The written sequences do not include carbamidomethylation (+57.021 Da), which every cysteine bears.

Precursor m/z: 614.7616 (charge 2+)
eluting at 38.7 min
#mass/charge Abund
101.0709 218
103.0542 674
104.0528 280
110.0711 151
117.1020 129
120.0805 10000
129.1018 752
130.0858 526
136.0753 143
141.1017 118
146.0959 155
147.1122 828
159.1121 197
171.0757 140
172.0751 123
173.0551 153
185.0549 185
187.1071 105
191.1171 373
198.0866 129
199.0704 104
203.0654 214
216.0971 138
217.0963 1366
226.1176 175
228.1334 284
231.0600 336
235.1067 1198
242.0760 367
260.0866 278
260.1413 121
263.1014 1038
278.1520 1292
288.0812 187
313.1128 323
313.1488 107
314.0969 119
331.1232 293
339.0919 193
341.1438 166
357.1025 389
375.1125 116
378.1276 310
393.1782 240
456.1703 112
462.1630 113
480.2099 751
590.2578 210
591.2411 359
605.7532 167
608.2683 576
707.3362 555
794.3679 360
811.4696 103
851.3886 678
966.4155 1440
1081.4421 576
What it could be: {"FDDGSVQSDMK": "high, 99%"}
PTMs: none
Chemical formula: C50H77N13O21S
Error: +0.7 ppm
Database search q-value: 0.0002
Precursor neutral mass: 1227.509 Da
Order taken from the database: none
Fragment assignments:
* 120.0805 = imm. F
* 966.4155 = y9
* 278.1520 = y2
* 235.1067 = a2
* 263.1014 = b2
* 147.1122 = y1
* 129.1018 = y1-H2O
* 480.2099 = y4
* 851.3886 = y8
* 1081.4421 = y10
* 608.2683 = y5
* 707.3362 = y6
* 130.0858 = y1-NH3
* 242.0760 = internal DGS-H2O
* 794.3679 = y7
* 591.2411 = y5-NH3
* 231.0600 = internal DD
* 313.1128 = internal QSD-H2O
* 378.1276 = b3
* 331.1232 = internal QSD
* 228.1334 = internal VQ
* 104.0528 = imm. M
* 260.0866 = internal DGS
* 393.1782 = y3
* 101.0709 = imm. Q
* 203.0654 = internal SD
* 590.2578 = y5-H2O
* 159.1121 = internal SV-CO
* 288.0812 = internal DDG
* 185.0549 = internal SD-H2O
* 605.7532 = parent-H2O 2+
* 173.0551 = internal DG
* 216.0971 = internal QS
* 198.0866 = internal QS-H2O
* 260.1413 = y2-H2O
* 375.1125 = internal DDGS
* 462.1630 = internal QSDM
* 187.1071 = internal SV

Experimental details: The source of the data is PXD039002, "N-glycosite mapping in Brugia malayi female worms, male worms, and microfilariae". This one is from Brugia malayi. The study maps N-linked glycosylation sites across the proteome of the filarial parasite Brugia malayi at three host stages: adult female worms, adult male worms and microfilariae. Tryptic peptides were deglycosylated with PNGase F in 18O water, either without enrichment (total) or after Fbs1-GYR enrichment of N-glycopeptides. Each stage sample was a pooled lysate analysed in technical triplicate. The sample: material: microfilariae; time: microfilariae; treatment: PNGase F deglycosylation in 18O water; extract: total tryptic peptides (no enrichment). The enzyme used for digestion was trypsin. Setup: Q Exactive, HCD.